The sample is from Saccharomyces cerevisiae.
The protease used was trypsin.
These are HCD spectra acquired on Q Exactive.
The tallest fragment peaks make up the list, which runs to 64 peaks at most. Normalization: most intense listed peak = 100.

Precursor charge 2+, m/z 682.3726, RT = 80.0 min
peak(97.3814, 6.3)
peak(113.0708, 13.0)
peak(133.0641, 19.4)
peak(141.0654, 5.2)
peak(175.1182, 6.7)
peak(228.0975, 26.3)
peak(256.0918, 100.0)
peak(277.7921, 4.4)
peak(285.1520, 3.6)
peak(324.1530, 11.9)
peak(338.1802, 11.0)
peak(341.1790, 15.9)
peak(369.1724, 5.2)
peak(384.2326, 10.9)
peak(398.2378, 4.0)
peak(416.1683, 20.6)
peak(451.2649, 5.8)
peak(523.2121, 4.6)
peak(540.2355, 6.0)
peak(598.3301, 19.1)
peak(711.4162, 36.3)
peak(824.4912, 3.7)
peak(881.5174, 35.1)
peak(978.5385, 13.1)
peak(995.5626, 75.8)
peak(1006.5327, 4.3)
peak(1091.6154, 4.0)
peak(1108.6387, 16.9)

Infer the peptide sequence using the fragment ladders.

Precursor m/z 682.3726 at 2+ works out to 1362.731 Da neutral mass.

We read the y series from the C-terminus, starting from water plus a proton (19.018):
y1 175.1182: +156.1004 = R
y2 338.1802: +163.0620 = Y
y3 451.2649: +113.0847 = L/I
y4 598.3301: +147.0652 = F
y5 711.4162: +113.0861 = L/I
y6 824.4912: +113.0750 = L/I
y7 881.5174: +57.0262 = G
y8 995.5626: +114.0452 = N
y9 1108.6387: +113.0761 = L/I
The last y ion falls 255.10 short of MH+, which corresponds to a stretch of undetermined residues

The b series is read from the N-terminus and starts from a proton (1.007):
b1 141.0654: +140.0581 = N with the terminal +26.02
b2 256.0918: +115.0264 = D
b3 369.1724: +113.0806 = L/I
b5 540.2355: +171.0631 = perhaps G + N (order unknown)

The peptide comes out as [Delta:H(2)C(2)]-NDINGLLFLYR, calculated mass 1362.730 Da. Caveat: nothing in these steps tells L from I.

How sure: 85%
Ions assigned: 113.0708 [a1], 141.0654 [b1], 175.1182 [y1], 228.0975 [a2], 256.0918 [b2], 285.1520 [int ING], 338.1802 [y2], 341.1790 [a3], 369.1724 [b3], 398.2378 [int INGL], 451.2649 [y3], 523.2121 [b5-NH3], 540.2355 [b5], 598.3301 [y4], 711.4162 [y5], 824.4912 [y6], 881.5174 [y7], 978.5385 [y8-NH3], 995.5626 [y8], 1091.6154 [y9-NH3], 1108.6387 [y9]